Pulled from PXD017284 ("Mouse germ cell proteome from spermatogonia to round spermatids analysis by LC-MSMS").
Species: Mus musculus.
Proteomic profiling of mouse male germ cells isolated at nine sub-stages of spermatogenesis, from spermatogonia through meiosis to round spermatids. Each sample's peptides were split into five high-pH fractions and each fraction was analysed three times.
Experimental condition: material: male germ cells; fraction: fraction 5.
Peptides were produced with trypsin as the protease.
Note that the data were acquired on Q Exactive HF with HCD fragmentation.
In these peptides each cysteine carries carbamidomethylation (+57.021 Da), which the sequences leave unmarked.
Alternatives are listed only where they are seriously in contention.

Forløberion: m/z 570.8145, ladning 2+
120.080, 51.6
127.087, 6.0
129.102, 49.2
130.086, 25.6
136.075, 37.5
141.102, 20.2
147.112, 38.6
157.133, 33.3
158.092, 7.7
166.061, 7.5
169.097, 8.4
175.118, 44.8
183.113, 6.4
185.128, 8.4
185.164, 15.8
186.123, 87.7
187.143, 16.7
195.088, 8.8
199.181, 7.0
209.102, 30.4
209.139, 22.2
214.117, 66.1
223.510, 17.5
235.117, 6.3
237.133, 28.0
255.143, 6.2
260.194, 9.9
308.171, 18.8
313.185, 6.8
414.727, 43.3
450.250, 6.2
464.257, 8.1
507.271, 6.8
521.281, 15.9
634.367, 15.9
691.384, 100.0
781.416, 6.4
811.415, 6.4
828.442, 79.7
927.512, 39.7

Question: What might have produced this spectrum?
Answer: NVVHGLAQFR
Assignment confidence: high, 99%

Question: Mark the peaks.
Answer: 691.38: b7 | 186.12: a2 | 828.44: y7 | 214.12: b2 | 120.08: imm. F | 175.12: y1 | 414.73: y7^2 | 927.51: y8 | 157.13: int(LA-28) | 237.13: int(VH) | 209.14: int(VH-28) | 308.17: int(HGL) | 634.37: y5 | 521.28: y4 | 195.09: int(HG) | 185.13: int(LA) | 464.26: y8^2 | 158.09: y1-17 | 507.27: b5 | 313.19: b3 | 811.42: y7-17 | 450.25: b4

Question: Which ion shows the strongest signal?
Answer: For m/z 691.384, the assignment is b7: the first 7 residues (NVVHGLA), charge 1+.

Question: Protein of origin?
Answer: DENN domain-containing protein 4C (Dennd4c, A6H8H2), residues 885 to 894.